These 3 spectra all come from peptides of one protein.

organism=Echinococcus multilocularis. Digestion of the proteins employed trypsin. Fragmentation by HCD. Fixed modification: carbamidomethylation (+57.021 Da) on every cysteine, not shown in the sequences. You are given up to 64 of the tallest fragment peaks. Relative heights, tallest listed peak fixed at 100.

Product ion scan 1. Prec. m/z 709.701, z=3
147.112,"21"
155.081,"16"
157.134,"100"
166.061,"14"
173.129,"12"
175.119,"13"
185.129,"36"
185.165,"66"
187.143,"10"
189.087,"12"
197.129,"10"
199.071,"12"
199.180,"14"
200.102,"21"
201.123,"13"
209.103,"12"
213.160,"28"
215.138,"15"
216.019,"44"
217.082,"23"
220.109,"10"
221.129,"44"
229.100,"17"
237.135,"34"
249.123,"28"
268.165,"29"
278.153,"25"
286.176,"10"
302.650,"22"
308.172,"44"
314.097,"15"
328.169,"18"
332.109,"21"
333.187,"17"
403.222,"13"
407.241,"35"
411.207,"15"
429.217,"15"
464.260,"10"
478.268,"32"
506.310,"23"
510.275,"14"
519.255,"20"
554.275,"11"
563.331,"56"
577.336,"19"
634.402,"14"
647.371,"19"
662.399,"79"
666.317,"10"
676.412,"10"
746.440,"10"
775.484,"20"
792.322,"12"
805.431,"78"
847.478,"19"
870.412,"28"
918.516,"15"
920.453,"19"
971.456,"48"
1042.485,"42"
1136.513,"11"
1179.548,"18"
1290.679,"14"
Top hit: VHAVVGVLTDDTDPMVTVMK, probability 0.99
Fragment assignments: 662.40 -> b(7), 805.43 -> y(7), 563.33 -> b(6), 308.17 -> b(3), 407.24 -> b(4), 237.14 -> b(2), 478.27 -> y(4), 278.15 -> y(2), 506.31 -> b(5), 147.11 -> y(1), 332.11 -> internal TDD, 775.48 -> b(8), 577.34 -> y(5), 920.45 -> y(8), 328.17 -> internal PMV, 429.22 -> internal PMVT, 314.10 -> internal TDD-H2O, 634.40 -> a(7), 403.22 -> y(7)²⁺
Probable co-eluting peptide: AITFIDECHATGFFGETGR/3 at m/z 710.33, with 175.12 -> y(1), 185.13 -> b(2), 286.18 -> b(3), 333.19 -> y(3), 519.26 -> y(5), 666.32 -> y(6), 870.41 -> y(8), 971.46 -> y(9), 1179.55 -> y(11)

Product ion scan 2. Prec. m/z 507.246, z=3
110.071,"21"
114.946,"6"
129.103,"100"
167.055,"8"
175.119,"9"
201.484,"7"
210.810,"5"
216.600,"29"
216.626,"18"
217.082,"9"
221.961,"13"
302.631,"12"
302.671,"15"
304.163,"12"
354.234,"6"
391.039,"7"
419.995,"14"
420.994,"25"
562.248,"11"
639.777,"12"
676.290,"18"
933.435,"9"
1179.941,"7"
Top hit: LKTDEEKNEEER, probability 0.98
Fragment assignments: 676.29 -> y(5), 304.16 -> y(2), 639.78 -> y(10)²⁺, 562.25 -> y(4), 933.44 -> y(7), 175.12 -> y(1)

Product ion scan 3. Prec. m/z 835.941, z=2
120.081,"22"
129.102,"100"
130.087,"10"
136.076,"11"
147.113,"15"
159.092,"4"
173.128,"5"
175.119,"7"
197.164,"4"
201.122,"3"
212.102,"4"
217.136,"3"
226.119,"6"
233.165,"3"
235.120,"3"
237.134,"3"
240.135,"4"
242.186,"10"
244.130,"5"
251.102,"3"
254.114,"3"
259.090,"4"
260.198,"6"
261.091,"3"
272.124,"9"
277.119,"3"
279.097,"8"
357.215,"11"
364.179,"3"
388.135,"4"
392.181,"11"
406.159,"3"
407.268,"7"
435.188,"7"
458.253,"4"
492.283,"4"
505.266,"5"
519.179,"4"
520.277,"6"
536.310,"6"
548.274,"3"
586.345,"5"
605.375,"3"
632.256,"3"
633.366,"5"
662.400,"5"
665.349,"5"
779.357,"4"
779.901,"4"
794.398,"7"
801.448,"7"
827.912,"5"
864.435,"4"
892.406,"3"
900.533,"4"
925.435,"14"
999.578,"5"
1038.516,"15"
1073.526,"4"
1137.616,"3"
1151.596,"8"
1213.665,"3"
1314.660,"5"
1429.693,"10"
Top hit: IKDYLLMEEEFIK, probability 0.99
Fragment assignments: 129.10 -> y(1)-H2O, 120.08 -> imm. F, 147.11 -> y(1), 1038.52 -> y(8), 925.44 -> y(7), 392.18 -> internal DYL, 357.22 -> b(3), 136.08 -> imm. Y, 130.09 -> y(1)-NH3, 242.19 -> b(2), 1429.69 -> y(11), 1151.60 -> y(9), 794.40 -> y(6), 407.27 -> y(3), 520.28 -> b(4), 260.20 -> y(2), 536.31 -> y(4), 665.35 -> y(5), 1314.66 -> y(10), 633.37 -> b(5), 505.27 -> internal DYLL, 519.18 -> internal MEEE, 492.28 -> a(4), 388.14 -> internal EEE, 406.16 -> internal EEF

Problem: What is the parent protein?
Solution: Proteasome 26s subunit subunit 4 atpase (EmuJ_001101900, A0A068YFB3).

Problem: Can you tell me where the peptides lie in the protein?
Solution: IKDYLLMEEEFIK (64-76), LKTDEEKNEEER (81-92), VHAVVGVLTDDTDPMVTVMK (152-171).

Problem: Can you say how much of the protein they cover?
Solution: They cover 45 of 436 residues (10%).